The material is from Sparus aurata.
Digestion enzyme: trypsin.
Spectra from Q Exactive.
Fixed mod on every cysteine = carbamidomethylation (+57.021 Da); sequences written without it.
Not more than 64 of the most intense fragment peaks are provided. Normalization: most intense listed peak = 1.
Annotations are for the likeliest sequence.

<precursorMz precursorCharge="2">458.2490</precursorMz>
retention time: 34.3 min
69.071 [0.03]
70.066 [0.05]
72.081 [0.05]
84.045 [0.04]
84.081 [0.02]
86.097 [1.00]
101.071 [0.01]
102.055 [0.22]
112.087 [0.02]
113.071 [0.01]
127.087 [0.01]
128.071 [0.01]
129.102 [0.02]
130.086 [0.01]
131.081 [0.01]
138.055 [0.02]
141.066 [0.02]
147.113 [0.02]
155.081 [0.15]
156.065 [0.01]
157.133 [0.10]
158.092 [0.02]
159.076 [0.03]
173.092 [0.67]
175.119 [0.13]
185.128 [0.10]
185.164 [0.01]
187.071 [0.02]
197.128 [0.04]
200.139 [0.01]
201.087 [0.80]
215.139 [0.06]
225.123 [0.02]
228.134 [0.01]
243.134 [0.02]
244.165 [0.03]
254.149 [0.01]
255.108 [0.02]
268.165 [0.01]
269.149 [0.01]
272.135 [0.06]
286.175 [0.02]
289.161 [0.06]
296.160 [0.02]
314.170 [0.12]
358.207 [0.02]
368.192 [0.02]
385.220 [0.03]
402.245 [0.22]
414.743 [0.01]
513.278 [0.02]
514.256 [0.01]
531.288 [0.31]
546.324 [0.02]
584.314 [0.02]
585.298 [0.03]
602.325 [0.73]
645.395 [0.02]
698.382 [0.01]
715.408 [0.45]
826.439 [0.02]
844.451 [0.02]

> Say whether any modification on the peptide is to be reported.
The answer is no.

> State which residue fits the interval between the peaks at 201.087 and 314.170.
Here the gap is 113.083, a match for leucine or isoleucine (L/I) with its residue mass of 113.084.

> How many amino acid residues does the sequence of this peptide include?
Its length is 8 residues.

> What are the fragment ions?
175.119,y1 +R
289.161,y2 +N
402.245,y3 +L
531.288,y4 +E
602.325,y5 +A
715.408,y6 +I
358.207,y6^2
844.451,y7 +E
201.087,b2 +AE
314.170,b3 +I
158.092,y1-NH3
272.135,y2-NH3
385.220,y3-NH3
513.278,y4-H2O
584.314,y5-H2O
585.298,y5-NH3
698.382,y6-NH3
826.439,y7-H2O
296.160,b3-H2O
173.092,a2
286.175,a3
157.133,int IA-CO
185.128,int IA
200.139,int LN-CO
215.139,int EI-CO
225.123,int EI-H2O
228.134,int LN
243.134,int EI
84.045,imm(E-H2O)
86.097,imm(L/I)
102.055,imm(E)
112.087,imm(R-NH3)

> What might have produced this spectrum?
#1 AEIAELNR [0.99]

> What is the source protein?
Keratin 4 (LOC115583917, A0A671XAX9), residues 326 to 333 (not unique: other genes encoding it, 1).

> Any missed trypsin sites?
The peptide contains none.

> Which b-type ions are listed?
b2 and b3.

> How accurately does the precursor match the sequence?
The m/z should be 458.2483 in theory, so the error is +1.4 ppm.